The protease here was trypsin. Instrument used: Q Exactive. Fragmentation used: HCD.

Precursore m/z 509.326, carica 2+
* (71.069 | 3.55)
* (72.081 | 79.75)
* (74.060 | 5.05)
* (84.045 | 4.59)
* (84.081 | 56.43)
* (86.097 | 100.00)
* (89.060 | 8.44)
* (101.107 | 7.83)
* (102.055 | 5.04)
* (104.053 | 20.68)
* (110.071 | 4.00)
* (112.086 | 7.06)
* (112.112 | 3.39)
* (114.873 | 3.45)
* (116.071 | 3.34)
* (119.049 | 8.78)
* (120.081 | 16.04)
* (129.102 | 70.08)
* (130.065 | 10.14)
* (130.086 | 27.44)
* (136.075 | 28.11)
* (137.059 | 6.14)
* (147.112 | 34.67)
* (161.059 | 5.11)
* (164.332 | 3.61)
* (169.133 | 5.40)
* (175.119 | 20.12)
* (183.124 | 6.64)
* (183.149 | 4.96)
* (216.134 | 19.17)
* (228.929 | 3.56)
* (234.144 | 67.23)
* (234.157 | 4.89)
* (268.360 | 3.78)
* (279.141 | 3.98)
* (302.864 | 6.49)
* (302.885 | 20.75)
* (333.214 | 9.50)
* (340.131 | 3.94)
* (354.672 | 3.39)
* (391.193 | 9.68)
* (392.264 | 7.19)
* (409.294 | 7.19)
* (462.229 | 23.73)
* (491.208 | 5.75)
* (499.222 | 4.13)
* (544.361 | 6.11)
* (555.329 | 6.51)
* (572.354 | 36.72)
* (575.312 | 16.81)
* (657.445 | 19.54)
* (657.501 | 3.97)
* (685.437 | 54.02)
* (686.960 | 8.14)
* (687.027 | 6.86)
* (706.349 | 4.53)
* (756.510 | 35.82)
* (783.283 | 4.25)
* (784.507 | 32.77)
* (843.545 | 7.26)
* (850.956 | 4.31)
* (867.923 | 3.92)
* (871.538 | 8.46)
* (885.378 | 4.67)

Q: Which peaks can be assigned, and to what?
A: 147.112: y1 +K, 234.144: y2 +S, 333.214: y3 +V, 183.124: b1 +[+26.0157]-R, 409.294: b3 +LI, 572.354: b4 +Y, 685.437: b5 +L, 784.507: b6 +V, 871.538: b7 +S, 129.102: y1-H2O, 130.086: y1-NH3, 216.134: y2-H2O, 392.264: b3-NH3, 555.329: b4-NH3, 544.361: a4, 657.445: a5, 756.510: a6, 843.545: a7, 72.081: immonium V, 84.081: immonium K-NH3, 86.097: immonium L/I, 101.107: immonium K, 112.086: immonium R-NH3, 136.075: immonium Y

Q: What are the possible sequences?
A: [+26.0157]-RLIYLVSK
Confidence: fairly high

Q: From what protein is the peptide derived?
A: Ig-like domain-containing protein (I6L998), residues 71 to 78 (not unique: other genes encoding it, 4).